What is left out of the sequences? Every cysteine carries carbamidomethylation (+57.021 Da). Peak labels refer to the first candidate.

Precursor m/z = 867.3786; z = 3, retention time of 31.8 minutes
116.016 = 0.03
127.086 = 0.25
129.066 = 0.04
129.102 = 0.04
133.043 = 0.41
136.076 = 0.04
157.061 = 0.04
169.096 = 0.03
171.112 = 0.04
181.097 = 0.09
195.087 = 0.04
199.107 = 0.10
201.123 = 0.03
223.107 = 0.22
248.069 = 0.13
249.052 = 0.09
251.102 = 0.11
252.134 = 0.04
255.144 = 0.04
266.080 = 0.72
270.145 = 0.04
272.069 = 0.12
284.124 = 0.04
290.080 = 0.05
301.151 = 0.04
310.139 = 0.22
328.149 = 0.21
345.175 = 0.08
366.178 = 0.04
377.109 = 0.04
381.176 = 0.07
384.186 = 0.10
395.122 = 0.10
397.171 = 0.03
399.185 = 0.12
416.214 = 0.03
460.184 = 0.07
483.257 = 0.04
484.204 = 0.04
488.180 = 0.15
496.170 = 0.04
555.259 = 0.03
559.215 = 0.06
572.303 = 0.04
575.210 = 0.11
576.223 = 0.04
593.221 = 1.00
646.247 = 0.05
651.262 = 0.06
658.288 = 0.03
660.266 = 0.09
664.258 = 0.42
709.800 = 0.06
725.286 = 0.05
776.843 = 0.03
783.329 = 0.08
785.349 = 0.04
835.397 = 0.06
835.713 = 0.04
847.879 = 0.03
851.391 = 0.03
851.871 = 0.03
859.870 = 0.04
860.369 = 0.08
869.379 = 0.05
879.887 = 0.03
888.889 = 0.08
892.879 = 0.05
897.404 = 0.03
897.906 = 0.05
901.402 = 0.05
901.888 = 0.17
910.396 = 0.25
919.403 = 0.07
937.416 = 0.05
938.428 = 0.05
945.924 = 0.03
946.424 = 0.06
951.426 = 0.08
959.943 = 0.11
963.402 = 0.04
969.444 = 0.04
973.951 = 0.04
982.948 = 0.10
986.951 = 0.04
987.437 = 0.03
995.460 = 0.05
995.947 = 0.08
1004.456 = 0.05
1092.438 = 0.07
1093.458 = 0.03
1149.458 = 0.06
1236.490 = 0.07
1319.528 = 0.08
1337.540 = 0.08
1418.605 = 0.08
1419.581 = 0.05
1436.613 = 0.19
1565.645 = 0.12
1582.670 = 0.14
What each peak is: 266.080 is y2 | 395.122 is y3 | 496.170 is y4 | 593.221 is y5 | 664.258 is y6 | 938.428 is y17++ | 251.102 is b2 | 725.286 is b6 | 963.402 is b8 | 1092.438 is b9 | 1149.458 is b10 | 1236.490 is b11 | 1337.540 is b12 | 1436.613 is b13 | 1565.645 is b14 | 783.329 is b14++ | 919.403 is b16++ | 1004.456 is b18++ | 248.069 is y2-H2O | 377.109 is y3-H2O | 575.210 is y5-H2O | 646.247 is y6-H2O | 1319.528 is b12-H2O | 660.266 is b12-H2O++ | 1418.605 is b13-H2O | 1419.581 is b13-NH3 | 709.800 is b13-H2O++ | 859.870 is b15-H2O++ | 860.369 is b15-NH3++ | 910.396 is b16-H2O++ | 995.947 is b18-NH3++ | 223.107 is a2 | 310.139 is a3 | 169.096 is AP internal | 171.112 is VA internal | 181.097 is PT-H2O internal | 199.107 is PT internal | 201.123 is VT internal | 252.134 is APT-H2O internal | 270.145 is APT internal | 272.069 is EC-H2O internal | 290.080 is EC internal | 301.151 is EK[Carbamyl] internal | 328.149 is PTE internal | 345.175 is GSTV internal | 399.185 is APTE internal | 488.180 is PTEC internal | 133.043 is imm C(cam) | 136.076 is imm Y
Match: SYSCQVTHEGSTVEK[Carbamyl]TVAPTECS (0.90)
Mods: carbamylation on K15
Molecular formula: C105H166N30O43S2
Monoisotopic mass: 2599.1166 Da
Intensity explained: 70%
Cleavages seen: 15 of 22
Observed mass: 2599.114 Da

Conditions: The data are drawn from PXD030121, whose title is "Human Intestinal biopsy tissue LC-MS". This one is from Homo sapiens. Proteomic analysis of colon biopsy tissue from ulcerative colitis patients, comparing responders and non-responders to infliximab, and severe versus mild disease without infliximab history. The aim is to identify candidate drug targets and predictors of non-response to infliximab. Experimental condition: material: colon biopsy tissue; clinical group: severe ulcerative colitis; treatment: none (no infliximab history). The proteins were cleaved with trypsin. Spectra were recorded on Orbitrap Exploris 480 using HCD fragmentation.